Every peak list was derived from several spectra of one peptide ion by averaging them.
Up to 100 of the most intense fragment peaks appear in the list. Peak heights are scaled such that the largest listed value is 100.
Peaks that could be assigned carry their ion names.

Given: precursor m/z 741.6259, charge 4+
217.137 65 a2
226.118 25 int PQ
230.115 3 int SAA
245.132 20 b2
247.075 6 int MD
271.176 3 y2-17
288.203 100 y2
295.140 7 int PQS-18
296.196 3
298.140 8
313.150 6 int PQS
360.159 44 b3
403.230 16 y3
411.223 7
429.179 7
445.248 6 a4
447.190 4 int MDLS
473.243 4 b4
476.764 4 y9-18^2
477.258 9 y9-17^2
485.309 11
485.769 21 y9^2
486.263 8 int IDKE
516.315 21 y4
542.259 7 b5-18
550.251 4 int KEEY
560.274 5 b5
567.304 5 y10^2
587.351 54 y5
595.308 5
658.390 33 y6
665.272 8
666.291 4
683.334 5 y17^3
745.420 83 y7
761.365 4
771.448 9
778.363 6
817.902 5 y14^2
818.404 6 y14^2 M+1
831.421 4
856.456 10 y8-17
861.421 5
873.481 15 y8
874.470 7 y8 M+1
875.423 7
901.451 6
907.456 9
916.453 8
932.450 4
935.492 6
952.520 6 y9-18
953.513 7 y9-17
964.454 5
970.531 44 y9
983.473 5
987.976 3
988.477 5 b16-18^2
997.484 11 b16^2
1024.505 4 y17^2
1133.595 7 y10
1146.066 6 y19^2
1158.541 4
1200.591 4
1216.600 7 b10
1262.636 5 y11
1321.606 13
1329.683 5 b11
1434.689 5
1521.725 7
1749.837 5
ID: LMDLSIN(deam)KNWIDKEEYPQSAAIDLR [probable]; alternatively LMDLSINKN(deam)WIDKEEYPQSAAIDLR [outside chance]
Mods: deamidation on N7
Molecular formula: C131H207N33O43S
Calculated mass: 2962.4746 Da

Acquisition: The sample was sourced from Escherichia coli. Fragmentation | HCD.